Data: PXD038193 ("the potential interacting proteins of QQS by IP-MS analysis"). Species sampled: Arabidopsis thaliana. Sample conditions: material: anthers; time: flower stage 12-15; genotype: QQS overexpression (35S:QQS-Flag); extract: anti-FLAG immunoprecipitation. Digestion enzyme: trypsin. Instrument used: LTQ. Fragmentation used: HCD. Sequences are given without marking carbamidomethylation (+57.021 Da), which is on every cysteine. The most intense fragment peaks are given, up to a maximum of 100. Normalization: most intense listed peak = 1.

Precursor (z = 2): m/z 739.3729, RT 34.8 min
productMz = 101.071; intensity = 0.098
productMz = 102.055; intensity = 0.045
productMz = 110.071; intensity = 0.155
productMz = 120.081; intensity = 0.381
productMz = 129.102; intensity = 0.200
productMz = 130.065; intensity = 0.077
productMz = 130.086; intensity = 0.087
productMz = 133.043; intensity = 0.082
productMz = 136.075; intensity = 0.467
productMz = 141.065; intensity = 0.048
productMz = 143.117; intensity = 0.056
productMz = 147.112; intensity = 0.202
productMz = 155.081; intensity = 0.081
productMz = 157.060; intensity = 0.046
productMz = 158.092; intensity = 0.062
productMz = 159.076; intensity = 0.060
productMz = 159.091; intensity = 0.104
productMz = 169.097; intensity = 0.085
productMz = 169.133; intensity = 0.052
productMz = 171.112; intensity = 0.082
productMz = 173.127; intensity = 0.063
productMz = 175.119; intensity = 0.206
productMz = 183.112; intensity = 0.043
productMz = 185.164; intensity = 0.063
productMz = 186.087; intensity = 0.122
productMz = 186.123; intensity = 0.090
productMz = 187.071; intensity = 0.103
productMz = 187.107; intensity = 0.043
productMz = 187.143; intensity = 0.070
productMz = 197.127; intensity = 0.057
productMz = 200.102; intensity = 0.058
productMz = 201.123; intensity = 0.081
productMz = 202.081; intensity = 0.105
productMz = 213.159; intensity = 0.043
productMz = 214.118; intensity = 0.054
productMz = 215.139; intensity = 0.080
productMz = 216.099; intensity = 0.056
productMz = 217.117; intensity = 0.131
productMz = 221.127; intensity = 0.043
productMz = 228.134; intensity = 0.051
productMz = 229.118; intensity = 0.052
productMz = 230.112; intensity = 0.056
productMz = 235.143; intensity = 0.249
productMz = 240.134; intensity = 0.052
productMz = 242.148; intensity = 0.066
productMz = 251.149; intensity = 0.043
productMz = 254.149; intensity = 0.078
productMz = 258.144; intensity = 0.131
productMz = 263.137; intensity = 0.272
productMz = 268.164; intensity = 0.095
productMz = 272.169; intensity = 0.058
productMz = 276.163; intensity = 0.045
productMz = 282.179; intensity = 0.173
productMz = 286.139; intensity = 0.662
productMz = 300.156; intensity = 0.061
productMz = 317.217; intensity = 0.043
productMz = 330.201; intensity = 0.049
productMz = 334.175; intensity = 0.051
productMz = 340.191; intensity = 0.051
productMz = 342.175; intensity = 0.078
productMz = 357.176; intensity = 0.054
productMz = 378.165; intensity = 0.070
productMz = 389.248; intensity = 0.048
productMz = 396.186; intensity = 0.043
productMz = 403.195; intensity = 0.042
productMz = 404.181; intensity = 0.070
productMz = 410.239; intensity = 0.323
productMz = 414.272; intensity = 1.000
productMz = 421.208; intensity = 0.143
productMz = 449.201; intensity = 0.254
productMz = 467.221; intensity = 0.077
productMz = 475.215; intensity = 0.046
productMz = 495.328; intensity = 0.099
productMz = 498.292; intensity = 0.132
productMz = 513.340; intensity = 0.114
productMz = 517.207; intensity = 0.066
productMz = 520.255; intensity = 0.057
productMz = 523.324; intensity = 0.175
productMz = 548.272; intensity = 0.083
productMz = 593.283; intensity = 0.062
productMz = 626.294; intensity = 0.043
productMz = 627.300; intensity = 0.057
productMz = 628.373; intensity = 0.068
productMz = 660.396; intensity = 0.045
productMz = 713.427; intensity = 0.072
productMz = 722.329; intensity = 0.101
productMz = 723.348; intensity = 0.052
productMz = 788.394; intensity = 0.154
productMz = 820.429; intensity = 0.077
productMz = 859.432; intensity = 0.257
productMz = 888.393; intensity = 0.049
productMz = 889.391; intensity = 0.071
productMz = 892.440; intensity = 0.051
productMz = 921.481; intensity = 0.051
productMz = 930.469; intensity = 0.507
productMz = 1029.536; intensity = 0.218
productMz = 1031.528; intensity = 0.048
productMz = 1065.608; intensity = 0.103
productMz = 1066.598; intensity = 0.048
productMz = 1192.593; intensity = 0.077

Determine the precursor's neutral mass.
Result 1476.731 Da; calc: (m/z − 1.00728) × 2.

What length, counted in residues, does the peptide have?
Length: 14 residues.

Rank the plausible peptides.
ADVYVAACDVPGIK
Reliability: 0.99
Close rivals: none

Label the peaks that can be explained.
y1-H2O (129.102), y1-NH3 (130.086), immonium C(cam) (133.043), immonium Y (136.075), VA-CO internal (143.117), y1 (147.112), PG internal (155.081), a2 (159.076), VP-CO internal (169.133), VA internal (171.112), b2 (187.071), VP internal (197.127), VY-CO internal (235.143), VAA internal (242.148), VPG internal (254.149), a3 (258.144), VY internal (263.137), PGI internal (268.164), b3 (286.139), y3 (317.217), YVA internal (334.175), DVY internal (378.165), y4 (414.272), a4 (421.208), b4 (449.201), y5 (513.340), b5 (548.272), y7 (788.394), y8 (859.432), y9 (930.469), y10 (1029.536), y11 (1192.593)

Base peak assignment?
The peak at m/z 414.272 belongs to y4, i.e. the last 4 residues (PGIK), charge 1+.

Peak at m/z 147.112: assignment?
The identity of the m/z 147.112 peak is y1: the last residue (K), charge 1+.